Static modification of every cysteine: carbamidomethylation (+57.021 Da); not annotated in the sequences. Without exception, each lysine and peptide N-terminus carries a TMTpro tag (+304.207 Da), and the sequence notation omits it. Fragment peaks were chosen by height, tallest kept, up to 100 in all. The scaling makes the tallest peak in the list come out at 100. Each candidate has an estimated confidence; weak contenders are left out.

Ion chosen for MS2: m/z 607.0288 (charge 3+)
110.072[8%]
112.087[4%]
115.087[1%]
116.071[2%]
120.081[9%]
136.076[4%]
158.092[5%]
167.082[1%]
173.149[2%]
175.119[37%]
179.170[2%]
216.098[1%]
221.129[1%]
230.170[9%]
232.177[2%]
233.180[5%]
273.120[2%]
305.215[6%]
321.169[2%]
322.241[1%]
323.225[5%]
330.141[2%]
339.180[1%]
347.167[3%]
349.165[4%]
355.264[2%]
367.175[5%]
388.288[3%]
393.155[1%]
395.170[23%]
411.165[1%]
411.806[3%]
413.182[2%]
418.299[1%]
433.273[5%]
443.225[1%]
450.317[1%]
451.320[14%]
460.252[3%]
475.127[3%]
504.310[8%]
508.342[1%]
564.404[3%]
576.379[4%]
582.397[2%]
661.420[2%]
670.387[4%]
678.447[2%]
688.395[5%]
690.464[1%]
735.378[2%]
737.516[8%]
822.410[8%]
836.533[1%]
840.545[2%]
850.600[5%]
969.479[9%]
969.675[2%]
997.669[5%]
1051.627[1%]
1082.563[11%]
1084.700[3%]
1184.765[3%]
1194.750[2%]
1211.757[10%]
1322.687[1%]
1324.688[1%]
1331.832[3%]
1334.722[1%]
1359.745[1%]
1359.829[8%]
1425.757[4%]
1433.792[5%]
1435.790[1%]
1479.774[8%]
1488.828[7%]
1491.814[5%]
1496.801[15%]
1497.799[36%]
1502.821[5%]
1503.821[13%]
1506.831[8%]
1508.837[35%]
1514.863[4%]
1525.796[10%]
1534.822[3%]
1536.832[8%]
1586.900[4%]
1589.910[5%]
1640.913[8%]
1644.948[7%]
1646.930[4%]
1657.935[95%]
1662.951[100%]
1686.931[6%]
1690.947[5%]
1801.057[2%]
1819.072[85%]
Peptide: KLFSQFLGDR
Confidence: confident, 99%
Chemical formula: C72[13C]14H137N17[15N]4O21
Calculated monoisotopic mass: 1818.0649 Da
Error: -0.2 ppm
Matched intensity: 29%
Bond coverage: 7 of 9
Precursor neutral mass: 1818.065 Da
Order not shown by the fragments: Q5-F6, G8-D9
Matched peaks: y1 (175.12), y3 (347.17), y4 (460.25), y6 (735.38), y7 (822.41), y8 (969.48), y9 (1082.56), b1 (737.52), b2 (850.60), b3 (997.67), b4 (1084.70), b6 (1359.83), b9 (1644.95), y1-NH3 (158.09), y2-NH3 (273.12), y3-NH3 (330.14), y4-NH3 (443.23), b5-H2O (1194.75), a3 (969.68), a6 (1331.83), precursor (1819.07), imm(R-NH3) (112.09), imm(F) (120.08), cleaved tag (305.22)

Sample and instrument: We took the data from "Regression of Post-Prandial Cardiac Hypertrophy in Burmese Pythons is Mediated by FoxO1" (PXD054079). The analysed material came from Python bivittatus. Sample conditions: material: heart ventricle tissue; mixed: pooled feeding timepoints (TMT multiplex). The protein sample was treated with trypsin for digestion. Instrument: Q Exactive HF-X. Multiply charged fragments may be listed at their singly charged m/z, since the data were charge-deconvoluted.